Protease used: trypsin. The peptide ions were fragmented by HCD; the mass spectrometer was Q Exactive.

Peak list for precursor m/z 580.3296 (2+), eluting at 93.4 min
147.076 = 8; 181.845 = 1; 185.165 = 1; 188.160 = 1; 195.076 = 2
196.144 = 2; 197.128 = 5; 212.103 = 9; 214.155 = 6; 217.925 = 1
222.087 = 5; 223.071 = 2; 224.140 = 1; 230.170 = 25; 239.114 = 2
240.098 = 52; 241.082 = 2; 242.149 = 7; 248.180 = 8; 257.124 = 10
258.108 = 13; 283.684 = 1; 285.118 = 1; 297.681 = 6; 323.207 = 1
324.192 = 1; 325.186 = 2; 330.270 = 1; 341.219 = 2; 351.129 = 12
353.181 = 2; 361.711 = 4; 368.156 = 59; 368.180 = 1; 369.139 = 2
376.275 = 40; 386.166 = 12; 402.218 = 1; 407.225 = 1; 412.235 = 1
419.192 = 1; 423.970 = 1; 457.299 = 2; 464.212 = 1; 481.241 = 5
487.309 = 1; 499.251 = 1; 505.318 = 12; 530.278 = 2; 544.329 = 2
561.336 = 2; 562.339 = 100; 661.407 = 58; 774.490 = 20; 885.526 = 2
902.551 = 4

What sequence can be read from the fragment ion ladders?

Precursor at m/z 580.3296 and 2+, hence neutral mass 1158.645 Da.

y ions read from the C-terminal end; the starting point is water plus a proton (19.018):
y1 376.275: +357.257 = K(+229.16)
y2 505.318: +129.043 = E
y3 562.339: +57.021 = G
y4 661.407: +99.068 = V
y5 774.490: +113.083 = L/I
y6 902.551: +128.061 = Q
Beyond the last y ion, up to the whole peptide (MH+): 257.10 = a gap that fits A + W, or C(+57.02) + P, or E + Q (order open)

The b ions, taken from the N-terminus, build up from a proton (1.007):
b2 258.108: +257.101 = a gap that fits A + W, or C(+57.02) + P, or E + Q (order open)
b3 386.166: +128.058 = Q
b4 499.251: +113.085 = L/I

Reading, N- to C-terminus: <gap 257.101>QLVGEK[TMT6plex] (unresolved stretches are given as masses). L = Leu or Ile.

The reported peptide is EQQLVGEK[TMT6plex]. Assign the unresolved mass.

EQ weighs 257.101, for the gap of 257.101.
Peptide mass: 1158.645 Da (calculated).

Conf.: 0.99
Assignments: 214.155: internal QL-CO, 230.170: cleaved tag, 240.098: b2-H2O, 241.082: b2-NH3, 242.149: internal QL, 257.124: internal QQ, 258.108: b2, 341.219: internal QLV, 368.156: b3-H2O, 369.139: b3-NH3, 376.275: y1, 386.166: b3, 481.241: b4-H2O, 487.309: y2-H2O, 499.251: b4, 505.318: y2, 544.329: y3-H2O, 562.339: y3, 661.407: y4, 774.490: y5, 885.526: y6-NH3, 902.551: y6